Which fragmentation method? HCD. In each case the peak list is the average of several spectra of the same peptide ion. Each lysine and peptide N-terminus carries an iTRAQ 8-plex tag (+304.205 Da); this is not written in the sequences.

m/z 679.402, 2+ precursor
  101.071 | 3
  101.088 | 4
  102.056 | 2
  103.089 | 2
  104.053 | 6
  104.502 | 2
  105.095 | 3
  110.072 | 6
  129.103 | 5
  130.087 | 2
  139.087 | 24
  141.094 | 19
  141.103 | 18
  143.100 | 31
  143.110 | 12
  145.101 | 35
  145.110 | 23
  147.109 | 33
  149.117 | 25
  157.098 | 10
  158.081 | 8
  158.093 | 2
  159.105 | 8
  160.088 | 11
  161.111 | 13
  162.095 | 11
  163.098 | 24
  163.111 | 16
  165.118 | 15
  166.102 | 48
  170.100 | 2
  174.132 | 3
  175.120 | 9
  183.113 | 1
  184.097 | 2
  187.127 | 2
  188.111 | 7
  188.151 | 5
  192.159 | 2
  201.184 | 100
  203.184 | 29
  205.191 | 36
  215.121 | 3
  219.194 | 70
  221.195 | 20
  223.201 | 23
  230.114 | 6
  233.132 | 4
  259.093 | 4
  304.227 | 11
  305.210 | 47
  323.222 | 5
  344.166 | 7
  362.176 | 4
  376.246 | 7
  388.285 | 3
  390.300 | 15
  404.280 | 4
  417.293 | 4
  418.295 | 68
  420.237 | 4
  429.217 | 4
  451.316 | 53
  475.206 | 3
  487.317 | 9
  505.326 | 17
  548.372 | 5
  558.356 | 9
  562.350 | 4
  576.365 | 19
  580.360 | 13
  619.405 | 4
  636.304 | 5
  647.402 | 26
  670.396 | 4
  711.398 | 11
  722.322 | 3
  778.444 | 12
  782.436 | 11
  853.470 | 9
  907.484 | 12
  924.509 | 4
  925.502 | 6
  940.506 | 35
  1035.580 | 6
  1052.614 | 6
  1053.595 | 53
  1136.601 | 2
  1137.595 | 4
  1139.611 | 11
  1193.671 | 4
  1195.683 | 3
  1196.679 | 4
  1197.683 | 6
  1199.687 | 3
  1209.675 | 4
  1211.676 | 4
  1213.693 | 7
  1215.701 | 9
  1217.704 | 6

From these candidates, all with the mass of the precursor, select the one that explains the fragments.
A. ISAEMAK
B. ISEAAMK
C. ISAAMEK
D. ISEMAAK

Best fit: C
Compare the matched b and y ions: 8 for A, 6 for B, 12 for C and 6 for D.

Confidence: 99%
Peak assignments: {"102.056": "E immonium", "104.053": "M immonium", "230.114": "internal SAA", "305.210": "tag ion", "390.300": "a(1)", "418.295": "b(1)", "451.316": "y(1)", "487.317": "b(2)-H2O", "505.326": "b(2)", "548.372": "a(3)", "558.356": "b(3)-H2O", "562.350": "y(2)-H2O", "576.365": "b(3)", "580.360": "y(2)", "619.405": "a(4)", "647.402": "b(4)", "670.396": "p-H2O^2", "711.398": "y(3)", "778.444": "b(5)", "782.436": "y(4)", "853.470": "y(5)", "907.484": "b(6)", "940.506": "y(6)"}